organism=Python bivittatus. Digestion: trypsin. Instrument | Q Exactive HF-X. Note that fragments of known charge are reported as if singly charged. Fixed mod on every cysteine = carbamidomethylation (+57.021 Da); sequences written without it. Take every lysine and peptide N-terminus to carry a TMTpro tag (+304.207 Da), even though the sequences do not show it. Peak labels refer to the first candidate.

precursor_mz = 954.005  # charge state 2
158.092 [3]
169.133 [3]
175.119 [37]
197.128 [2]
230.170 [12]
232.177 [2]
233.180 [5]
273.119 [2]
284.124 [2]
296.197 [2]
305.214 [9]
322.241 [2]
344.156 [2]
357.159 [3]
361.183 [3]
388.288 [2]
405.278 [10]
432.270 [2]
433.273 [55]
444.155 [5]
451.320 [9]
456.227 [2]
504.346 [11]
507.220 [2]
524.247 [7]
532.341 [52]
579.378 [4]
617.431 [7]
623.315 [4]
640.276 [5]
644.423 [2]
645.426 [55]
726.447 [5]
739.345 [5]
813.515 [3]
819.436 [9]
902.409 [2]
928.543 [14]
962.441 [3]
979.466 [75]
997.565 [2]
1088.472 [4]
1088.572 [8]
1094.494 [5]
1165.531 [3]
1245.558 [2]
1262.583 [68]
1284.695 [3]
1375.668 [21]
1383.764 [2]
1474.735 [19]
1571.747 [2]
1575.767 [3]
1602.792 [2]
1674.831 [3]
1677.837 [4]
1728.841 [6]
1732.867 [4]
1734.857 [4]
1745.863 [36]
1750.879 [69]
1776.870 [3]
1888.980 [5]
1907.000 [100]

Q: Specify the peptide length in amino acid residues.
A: Residues: 14.

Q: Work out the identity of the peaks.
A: 175.119 = y1 +R; 361.183 = y3 +AD; 524.247 = y4 +Y; 623.315 = y5 +V; 819.436 = y7 +PV; 979.466 = y8 +C; 1094.494 = y9 +D; 1165.531 = y10 +A; 1262.583 = y11 +P; 1375.668 = y12 +L; 1474.735 = y13 +V; 433.273 = b1 +Q; 532.341 = b2 +V; 645.426 = b3 +L; 813.515 = b5 +PA; 928.543 = b6 +D; 1088.572 = b7 +C; 1284.695 = b9 +PV; 1383.764 = b10 +V; 158.092 = y1-NH3; 273.119 = y2-NH3; 344.156 = y3-NH3; 507.220 = y4-NH3; 962.441 = y8-NH3; 1245.558 = y11-NH3; 405.278 = a1; 504.346 = a2; 617.431 = a3; 1907.000 = prec; 169.133 = internal PV-CO; 197.128 = internal PV; 284.124 = internal PAD; 296.197 = internal PVV; 357.159 = internal CPV; 444.155 = internal PADC; 456.227 = internal CPVV; 640.276 = internal PADCPV; 305.214 = tag ion

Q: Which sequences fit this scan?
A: {"QVLPADCPVVYADR": "very high"}

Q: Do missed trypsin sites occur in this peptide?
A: Zero missed sites.

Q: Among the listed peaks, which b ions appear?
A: b1, b2, b3, b5, b6, b7, b9 and b10.

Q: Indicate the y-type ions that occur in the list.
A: y1, y3, y4, y5, y7, y8, y9, y10, y11, y12 and y13.